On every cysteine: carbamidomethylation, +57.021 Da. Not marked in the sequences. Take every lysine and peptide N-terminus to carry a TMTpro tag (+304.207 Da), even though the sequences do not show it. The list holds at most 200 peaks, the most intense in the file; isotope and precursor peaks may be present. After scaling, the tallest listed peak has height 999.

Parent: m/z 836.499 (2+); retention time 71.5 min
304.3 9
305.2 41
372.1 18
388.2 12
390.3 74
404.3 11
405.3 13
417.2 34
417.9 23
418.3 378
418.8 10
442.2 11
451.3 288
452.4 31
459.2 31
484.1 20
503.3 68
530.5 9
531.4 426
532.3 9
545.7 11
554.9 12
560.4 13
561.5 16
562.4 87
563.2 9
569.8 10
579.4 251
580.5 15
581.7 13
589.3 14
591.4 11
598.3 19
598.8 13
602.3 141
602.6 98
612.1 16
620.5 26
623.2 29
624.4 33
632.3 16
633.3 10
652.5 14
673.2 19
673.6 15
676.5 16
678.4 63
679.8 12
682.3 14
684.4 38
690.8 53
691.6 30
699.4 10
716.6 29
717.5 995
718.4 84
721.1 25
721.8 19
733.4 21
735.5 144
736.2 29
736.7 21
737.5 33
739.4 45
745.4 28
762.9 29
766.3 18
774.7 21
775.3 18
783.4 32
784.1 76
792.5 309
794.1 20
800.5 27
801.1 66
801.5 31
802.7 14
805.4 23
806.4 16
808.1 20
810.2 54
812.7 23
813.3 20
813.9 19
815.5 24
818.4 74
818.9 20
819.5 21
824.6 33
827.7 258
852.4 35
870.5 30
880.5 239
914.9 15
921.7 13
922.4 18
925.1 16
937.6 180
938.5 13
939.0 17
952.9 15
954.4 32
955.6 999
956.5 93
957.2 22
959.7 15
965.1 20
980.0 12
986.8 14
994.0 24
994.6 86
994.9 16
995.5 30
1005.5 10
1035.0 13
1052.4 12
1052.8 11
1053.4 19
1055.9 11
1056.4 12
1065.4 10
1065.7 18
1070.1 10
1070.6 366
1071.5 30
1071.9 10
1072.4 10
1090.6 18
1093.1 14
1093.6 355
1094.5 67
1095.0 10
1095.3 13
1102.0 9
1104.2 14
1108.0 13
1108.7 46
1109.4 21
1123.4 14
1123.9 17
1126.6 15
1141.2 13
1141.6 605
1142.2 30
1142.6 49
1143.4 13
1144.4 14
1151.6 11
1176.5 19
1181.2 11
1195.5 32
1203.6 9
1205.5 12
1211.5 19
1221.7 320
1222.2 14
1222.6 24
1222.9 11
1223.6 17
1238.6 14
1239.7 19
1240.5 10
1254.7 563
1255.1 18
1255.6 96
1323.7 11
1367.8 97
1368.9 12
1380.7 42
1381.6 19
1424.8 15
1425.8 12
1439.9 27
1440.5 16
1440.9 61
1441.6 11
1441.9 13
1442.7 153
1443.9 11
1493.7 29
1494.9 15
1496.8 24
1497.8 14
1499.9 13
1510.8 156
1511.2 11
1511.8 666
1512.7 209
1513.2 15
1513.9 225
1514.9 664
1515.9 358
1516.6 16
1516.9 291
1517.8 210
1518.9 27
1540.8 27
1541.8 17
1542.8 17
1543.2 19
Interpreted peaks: 451.3 y1 +K; 579.4 y2 +Q; 678.4 y3 +V; 735.5 y4 +G; 792.5 y5 +G; 955.6 y6 +Y; 1070.6 y7 +D; 1141.6 y8 +A; 1254.7 y9 +I; 418.3 b1 +L; 531.4 b2 +I; 602.3 b3 +A; 717.5 b4 +D; 880.5 b5 +Y; 937.6 b6 +G; 994.6 b7 +G; 1093.6 b8 +V; 1221.7 b9 +Q; 390.3 a1; 503.3 a2; 562.4 y2-NH3 or y8-H2O 2+; 827.7 p-H2O 2+; 452.4 y1 isotope; 532.3 b2 isotope; 580.5 y2 isotope; 718.4 b4 isotope; 938.5 b6 isotope; 956.5 y6 isotope; 1071.5 y7 isotope; 1094.5 b8 isotope
Ranking:
#1 LIADYGGVQK - 99%
Molecular formula: C64[13C]14H128N14[15N]4O21; Calculated monoisotopic mass: 1670.9853 Da; Share of listed intensity explained: 54%; Bond coverage: 9 of 9; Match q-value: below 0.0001; Order not fixed by the main ion series: none

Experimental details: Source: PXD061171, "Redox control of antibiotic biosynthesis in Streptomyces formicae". Taxonomy: Streptomyces formicae. The sample: material: whole-cell biomass; medium: SFM agar; time: 5 days growth. Proteins were proteolysed with trypsin. Acquisition details: instrument Orbitrap Eclipse, fragmentation CID. Fragment tolerance: 0.5 m/z.